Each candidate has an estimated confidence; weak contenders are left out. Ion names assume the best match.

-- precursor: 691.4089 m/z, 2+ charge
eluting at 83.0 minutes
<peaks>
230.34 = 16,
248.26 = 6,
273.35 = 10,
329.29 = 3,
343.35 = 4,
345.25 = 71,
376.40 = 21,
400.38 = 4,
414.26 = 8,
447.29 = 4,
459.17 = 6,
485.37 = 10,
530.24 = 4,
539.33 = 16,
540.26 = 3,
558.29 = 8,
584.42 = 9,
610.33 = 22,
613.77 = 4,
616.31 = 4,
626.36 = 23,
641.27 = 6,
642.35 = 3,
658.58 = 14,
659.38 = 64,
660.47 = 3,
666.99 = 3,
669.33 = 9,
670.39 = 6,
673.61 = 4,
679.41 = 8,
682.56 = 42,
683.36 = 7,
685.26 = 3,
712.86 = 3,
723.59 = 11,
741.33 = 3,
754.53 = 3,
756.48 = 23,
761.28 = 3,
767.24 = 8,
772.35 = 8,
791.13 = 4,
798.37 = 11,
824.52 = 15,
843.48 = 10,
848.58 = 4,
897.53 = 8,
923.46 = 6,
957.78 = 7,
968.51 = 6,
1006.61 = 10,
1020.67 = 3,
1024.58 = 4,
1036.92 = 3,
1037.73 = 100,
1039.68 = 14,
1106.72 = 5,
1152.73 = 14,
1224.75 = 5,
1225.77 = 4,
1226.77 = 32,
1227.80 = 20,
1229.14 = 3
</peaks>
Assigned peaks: 376.40 y1 +K[TMT6plex], 539.33 y2 +Y, 626.36 y3 +S, 741.33 y4 +D, 798.37 y5 +G, 897.53 y6 +V, 968.51 y7 +A, 1039.68 y8 +A, 343.35 b1 +[TMT6plex]-L, 414.26 b2 +A, 485.37 b3 +A, 584.42 b4 +V, 756.48 b6 +GD, 843.48 b7 +S, 1006.61 b8 +Y, 682.56 parent-H2O^2, 540.26 y2 M+1
Rank 1: [TMT6plex]-LAAVGDSYK[TMT6plex]
Certainty: 99%
Mods: a TMT 6/10/11-plex tag on the N-terminus and a TMT 6/10/11-plex tag on K9 | Calculated mass: 1380.8019 Da | Bond coverage: 8 of 8 | From protein: Ankyrin repeat protein (PAPYR_10338, A0ABQ8U654) | Species: Paratrimastix pyriformis | Measured neutral mass: 1380.803 Da | Peptide ends: one end was not made by the enzyme | Residues whose order the peaks leave open: none

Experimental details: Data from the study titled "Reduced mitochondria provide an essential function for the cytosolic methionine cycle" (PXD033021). Organism: Paratrimastix pyriformis. Experimental condition: material: cells; tmt channels: differential centrifugation subcellular fractions (LOPIT). Proteins were digested with trypsin. The fragmentation method was CID, and the measurements were made on Orbitrap Fusion. Fragment tolerance: 0.5 m/z.